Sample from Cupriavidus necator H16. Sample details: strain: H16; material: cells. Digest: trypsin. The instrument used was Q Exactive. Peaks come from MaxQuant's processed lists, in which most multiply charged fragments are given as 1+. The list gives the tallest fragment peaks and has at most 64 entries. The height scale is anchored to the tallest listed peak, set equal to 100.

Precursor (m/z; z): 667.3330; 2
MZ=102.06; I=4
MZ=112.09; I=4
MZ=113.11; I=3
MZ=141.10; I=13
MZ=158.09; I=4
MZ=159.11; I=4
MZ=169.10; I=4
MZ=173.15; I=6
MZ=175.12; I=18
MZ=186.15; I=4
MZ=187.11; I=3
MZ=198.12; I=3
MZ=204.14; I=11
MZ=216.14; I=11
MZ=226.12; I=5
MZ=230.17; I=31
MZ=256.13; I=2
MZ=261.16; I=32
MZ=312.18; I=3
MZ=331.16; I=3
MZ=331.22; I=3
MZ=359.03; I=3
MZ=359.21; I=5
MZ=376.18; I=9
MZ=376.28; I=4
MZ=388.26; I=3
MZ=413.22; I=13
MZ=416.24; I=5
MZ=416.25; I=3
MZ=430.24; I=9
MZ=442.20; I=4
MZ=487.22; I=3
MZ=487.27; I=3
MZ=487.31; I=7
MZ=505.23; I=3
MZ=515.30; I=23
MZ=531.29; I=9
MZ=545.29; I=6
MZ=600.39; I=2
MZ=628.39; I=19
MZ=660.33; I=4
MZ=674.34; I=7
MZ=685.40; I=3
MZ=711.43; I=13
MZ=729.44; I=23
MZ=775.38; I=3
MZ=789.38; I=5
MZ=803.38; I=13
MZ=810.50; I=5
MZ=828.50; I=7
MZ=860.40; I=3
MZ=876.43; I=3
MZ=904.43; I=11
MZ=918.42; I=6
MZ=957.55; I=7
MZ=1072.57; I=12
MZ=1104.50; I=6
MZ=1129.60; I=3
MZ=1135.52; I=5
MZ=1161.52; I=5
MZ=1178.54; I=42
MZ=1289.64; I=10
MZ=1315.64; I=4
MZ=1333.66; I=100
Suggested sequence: [TMT6plex]-WEEETPGTR
ID confidence: confident
Mods: a TMT 6/10/11-plex tag on the N-terminus
Monoisotopic mass: 1332.6513 Da
Precursor error: +0.1 ppm
Explained intensity: 43%
Bond coverage: 6 of 8
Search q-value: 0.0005
Order not fixed by the main ion series: P6-T8
Fragment assignments:
102.06 E immonium
112.09 R-NH3 immonium
158.09 y1-NH3
175.12 y1
230.17 tag ion
388.26 a1
413.22 y4-NH3
416.25 b1
430.24 y4
531.29 y5
545.29 b2
660.33 y6
674.34 b3
775.38 a4
789.38 y7
803.38 b4
876.43 a5
904.43 b5
918.42 y8
1333.66 parent